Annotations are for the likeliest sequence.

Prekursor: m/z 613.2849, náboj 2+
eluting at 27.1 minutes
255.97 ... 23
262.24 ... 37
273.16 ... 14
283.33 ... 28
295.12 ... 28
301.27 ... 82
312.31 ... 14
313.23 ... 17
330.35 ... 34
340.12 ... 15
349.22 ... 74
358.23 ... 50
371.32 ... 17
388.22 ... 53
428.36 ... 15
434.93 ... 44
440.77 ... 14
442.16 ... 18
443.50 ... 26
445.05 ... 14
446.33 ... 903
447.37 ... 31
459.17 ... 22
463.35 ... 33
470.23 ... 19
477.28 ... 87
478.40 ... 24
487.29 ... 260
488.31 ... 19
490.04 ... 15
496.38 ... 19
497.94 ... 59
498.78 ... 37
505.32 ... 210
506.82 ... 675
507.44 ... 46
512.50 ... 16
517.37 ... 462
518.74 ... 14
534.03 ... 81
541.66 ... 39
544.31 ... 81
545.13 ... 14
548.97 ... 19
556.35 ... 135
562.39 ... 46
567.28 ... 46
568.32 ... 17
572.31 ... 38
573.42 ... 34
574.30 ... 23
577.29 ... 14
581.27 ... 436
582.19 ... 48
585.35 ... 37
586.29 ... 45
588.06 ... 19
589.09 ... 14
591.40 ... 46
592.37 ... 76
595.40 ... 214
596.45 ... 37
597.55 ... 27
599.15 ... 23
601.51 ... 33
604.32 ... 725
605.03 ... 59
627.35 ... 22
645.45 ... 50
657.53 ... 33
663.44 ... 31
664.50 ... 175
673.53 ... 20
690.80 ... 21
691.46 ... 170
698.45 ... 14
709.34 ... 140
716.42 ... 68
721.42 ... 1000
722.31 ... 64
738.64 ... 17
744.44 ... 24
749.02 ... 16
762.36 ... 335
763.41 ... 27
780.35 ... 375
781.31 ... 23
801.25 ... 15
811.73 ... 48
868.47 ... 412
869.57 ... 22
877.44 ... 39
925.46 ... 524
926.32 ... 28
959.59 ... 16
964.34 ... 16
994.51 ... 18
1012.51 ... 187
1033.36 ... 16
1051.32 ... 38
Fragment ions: 262.24 = y2, 301.27 = b4, 349.22 = y3, 358.23 = b5, 446.33 = y4, 447.37 = y4 isotope, 477.28 = a6, 487.29 = b6-H2O, 488.31 = b6-H2O isotope, 505.32 = b6, 506.82 = y10++, 517.37 = y5, 544.31 = b7-H2O, 545.13 = b7-H2O isotope, 556.35 = y11++, 562.39 = b7, 604.32 = p-H2O++, 664.50 = y6, 691.46 = b8-H2O, 709.34 = b8, 721.42 = y7, 722.31 = y7 isotope, 762.36 = b9-H2O, 763.41 = b9-H2O isotope, 780.35 = b9, 781.31 = b9 isotope, 868.47 = y8, 869.57 = y8 isotope, 877.44 = b10, 925.46 = y9, 926.32 = y9 isotope, 1012.51 = y10
Sequence: GGVSGFGM[Oxidation]APSSR
ID confidence: 99%
Modifications: oxidation on M8
Molecular formula: C50H80N16O18S
Theoretical neutral mass: 1224.5557 Da
Share of listed intensity explained: 74%
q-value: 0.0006
Neutral mass: 1224.555 Da

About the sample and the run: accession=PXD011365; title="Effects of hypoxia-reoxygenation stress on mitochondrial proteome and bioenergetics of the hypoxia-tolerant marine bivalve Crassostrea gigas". The sample originates from Magallana gigas. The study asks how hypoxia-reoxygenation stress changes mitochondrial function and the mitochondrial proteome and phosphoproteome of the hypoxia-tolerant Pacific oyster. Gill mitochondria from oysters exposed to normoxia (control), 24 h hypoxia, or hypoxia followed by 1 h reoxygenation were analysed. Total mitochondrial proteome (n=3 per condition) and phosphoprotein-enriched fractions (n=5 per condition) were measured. Sample details: material: gill mitochondria. Protein cleavage by trypsin. Note that fragmentation was by CID. MS2 resolution: low (0.5 m/z tolerance).